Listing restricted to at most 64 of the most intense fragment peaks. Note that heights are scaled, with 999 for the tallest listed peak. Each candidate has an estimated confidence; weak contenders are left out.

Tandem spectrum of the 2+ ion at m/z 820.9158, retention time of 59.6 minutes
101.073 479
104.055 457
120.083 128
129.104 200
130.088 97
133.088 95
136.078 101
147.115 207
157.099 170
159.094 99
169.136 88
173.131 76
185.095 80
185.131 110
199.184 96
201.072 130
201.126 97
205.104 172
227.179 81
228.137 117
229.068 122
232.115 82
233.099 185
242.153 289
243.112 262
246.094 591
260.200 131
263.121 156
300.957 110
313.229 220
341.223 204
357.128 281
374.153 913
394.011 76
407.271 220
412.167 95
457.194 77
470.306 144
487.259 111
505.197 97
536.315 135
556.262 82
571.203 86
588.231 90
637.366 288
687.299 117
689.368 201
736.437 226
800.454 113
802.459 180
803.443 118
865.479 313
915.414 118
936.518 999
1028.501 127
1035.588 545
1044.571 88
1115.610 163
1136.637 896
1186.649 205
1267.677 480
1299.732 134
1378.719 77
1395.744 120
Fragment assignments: 147.115: y1 +K, 260.200: y2 +L, 407.271: y3 +F, 536.315: y4 +E, 637.366: y5 +T, 736.437: y6 +V, 865.479: y7 +E, 936.518: y8 +A, 1035.588: y9 +V, 1136.637: y10 +T, 1267.677: y11 +M, 1395.744: y12 +Q, 246.094: b2 +MN, 374.153: b3 +Q, 505.197: b4 +M, 129.104: y1-H2O, 130.088: y1-NH3, 1378.719: y12-NH3, 689.368: y12-H2O++, 229.068: b2-NH3, 357.128: b3-NH3, 588.231: b5-H2O, 687.299: b6-H2O, 173.131: internal-TV-CO, 201.126: internal-TV, 205.104: internal-MT-CO, 233.099: internal-MT, 243.112: internal-NQ, 101.073: immonium Q, 104.055: immonium M, 120.083: immonium F
Best hit: MNQMTVAEVTEFLK
Estimated confidence: secure, 99%
Runners-up: none in contention
Mods: none
Chemical formula: C71H117N17O23S2
Share of listed intensity explained: 69%
Backbone bonds with an ion: 12 of 13
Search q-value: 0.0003
From protein: Uncharacterized protein (CKN69_07355, A0A2R8A3B0)
Location: 1-14
Residues the ladder does not order: M1-N2
Probable co-eluting peptide: LAGVLAAELGEDVALAK [z=2] - 185.131: b2, 242.153: b3, 341.223: b4, 1044.571: y10, 1115.610: y11, 1186.649: y12, 1299.732: y13

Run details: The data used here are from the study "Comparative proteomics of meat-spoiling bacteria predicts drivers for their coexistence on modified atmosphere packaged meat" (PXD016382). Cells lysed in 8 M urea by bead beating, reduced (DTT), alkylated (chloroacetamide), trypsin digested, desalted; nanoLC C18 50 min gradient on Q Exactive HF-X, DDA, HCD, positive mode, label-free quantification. Recorded for this sample: material: bacterial cells; medium: meat simulation medium; time: exponential growth phase. Peptides were generated by digestion with trypsin. MS/MS on Q Exactive HF-X, fragmentation by HCD.